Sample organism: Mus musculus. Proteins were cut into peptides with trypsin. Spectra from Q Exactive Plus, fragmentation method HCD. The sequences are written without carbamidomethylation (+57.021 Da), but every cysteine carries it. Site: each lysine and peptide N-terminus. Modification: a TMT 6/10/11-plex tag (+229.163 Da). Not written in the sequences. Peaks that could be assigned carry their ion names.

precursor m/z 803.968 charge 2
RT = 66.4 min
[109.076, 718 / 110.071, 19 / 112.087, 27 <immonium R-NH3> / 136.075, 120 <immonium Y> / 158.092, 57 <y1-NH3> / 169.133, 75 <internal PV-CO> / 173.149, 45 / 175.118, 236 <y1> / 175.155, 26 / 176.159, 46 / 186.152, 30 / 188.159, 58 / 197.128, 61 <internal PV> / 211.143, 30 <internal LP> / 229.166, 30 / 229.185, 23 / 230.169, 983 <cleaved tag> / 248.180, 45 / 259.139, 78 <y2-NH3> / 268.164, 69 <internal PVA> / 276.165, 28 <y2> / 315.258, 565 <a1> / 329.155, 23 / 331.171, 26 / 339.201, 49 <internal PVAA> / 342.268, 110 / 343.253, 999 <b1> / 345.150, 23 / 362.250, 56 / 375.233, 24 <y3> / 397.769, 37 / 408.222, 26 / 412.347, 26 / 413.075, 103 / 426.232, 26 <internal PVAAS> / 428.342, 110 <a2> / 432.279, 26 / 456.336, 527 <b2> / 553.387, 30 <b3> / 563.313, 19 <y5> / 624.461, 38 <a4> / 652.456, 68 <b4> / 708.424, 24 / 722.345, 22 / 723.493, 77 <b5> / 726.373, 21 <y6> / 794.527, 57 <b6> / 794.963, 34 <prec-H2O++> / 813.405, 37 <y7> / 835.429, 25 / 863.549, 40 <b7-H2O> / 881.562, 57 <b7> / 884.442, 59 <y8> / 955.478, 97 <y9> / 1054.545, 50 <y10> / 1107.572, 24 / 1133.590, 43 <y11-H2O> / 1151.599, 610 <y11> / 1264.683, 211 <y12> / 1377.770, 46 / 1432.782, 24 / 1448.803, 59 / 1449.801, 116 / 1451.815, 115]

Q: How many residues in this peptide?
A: 13 residues in total.

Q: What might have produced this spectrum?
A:
1. ILPVAASYSTVTR (99%)

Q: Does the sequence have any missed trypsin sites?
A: None were missed.

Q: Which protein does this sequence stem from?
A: Gamma-tubulin complex component 2 (Tubgcp2, Q921G8), residues 263 to 275.

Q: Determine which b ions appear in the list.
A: b1, b2, b3, b4, b5, b6 and b7.